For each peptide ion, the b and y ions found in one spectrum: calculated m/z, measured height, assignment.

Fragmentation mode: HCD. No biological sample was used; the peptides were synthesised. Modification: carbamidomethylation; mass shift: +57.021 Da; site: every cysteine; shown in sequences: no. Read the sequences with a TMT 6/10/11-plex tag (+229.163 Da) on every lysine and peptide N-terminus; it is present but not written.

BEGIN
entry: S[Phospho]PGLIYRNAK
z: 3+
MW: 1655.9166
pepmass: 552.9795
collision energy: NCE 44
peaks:
Ion at 359.232, int. 60 <y4^2>; Ion at 376.276, int. 859 <y1>; Ion at 397.169, int. 599 <b1>;
Ion at 440.764, int. 130 <y5^2>; Ion at 447.313, int. 629 <y2>; Ion at 497.306, int. 180 <y6^2>;
Ion at 551.243, int. 230 <b3>; Ion at 553.848, int. 90 <y7^2>; Ion at 561.356, int. 759 <y3>;
Ion at 582.359, int. 230 <y8^2>; Ion at 630.885, int. 999 <y9^2>; Ion at 664.327, int. 230 <b4>;
Ion at 777.411, int. 70 <b5>; Ion at 880.520, int. 40 <y5>; Ion at 1163.710, int. 30 <y8>
END

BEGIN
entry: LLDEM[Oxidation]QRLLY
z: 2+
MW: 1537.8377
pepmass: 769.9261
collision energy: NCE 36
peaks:
Ion at 182.081, int. 50 <y1>; Ion at 295.165, int. 80 <y2>; Ion at 343.254, int. 599 <b1>;
Ion at 456.338, int. 230 <b2>; Ion at 564.350, int. 80 <y4>; Ion at 566.305, int. 110 <b7^2>;
Ion at 571.365, int. 999 <b3>; Ion at 622.847, int. 30 <b8^2>; Ion at 679.389, int. 90 <b9^2>;
Ion at 692.409, int. 150 <y5>; Ion at 700.408, int. 549 <b4>; Ion at 839.444, int. 50 <y6>;
Ion at 847.443, int. 130 <b5>; Ion at 968.487, int. 110 <y7>; Ion at 975.502, int. 50 <b6>;
Ion at 1083.514, int. 40 <y8>; Ion at 1196.598, int. 70 <y9>
END

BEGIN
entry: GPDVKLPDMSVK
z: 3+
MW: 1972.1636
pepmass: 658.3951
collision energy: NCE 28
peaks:
Ion at 287.192, int. 60 <b1>; Ion at 376.276, int. 100 <y1>; Ion at 453.252, int. 30 <y6^2>;
Ion at 475.344, int. 30 <y2>; Ion at 478.302, int. 130 <b5^2>; Ion at 499.271, int. 330 <b3>;
Ion at 534.845, int. 500 <b6^2>; Ion at 562.376, int. 50 <y3>; Ion at 583.371, int. 20 <b7^2>;
Ion at 598.340, int. 20 <b4>; Ion at 640.884, int. 999 <b8^2>; Ion at 688.423, int. 50 <y8^2>;
Ion at 693.417, int. 380 <y4>; Ion at 706.405, int. 40 <b9^2>; Ion at 737.957, int. 470 <y9^2>;
Ion at 749.921, int. 30 <b10^2>; Ion at 799.455, int. 30 <b11^2>; Ion at 808.444, int. 40 <y5>;
Ion at 843.997, int. 50 <y11^2>; Ion at 905.496, int. 150 <y6>; Ion at 1018.580, int. 20 <y7>
END

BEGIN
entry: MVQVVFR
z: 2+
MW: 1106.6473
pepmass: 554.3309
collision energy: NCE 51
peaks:
Ion at 175.119, int. 999 <y1>; Ion at 322.187, int. 130 <y2>; Ion at 361.211, int. 889 <b1>;
Ion at 374.229, int. 10 <y6^2>; Ion at 421.256, int. 50 <y3>; Ion at 460.279, int. 939 <b2>;
Ion at 520.324, int. 50 <y4>; Ion at 588.338, int. 959 <b3>; Ion at 648.383, int. 20 <y5>;
Ion at 687.406, int. 110 <b4>; Ion at 747.451, int. 30 <y6>
END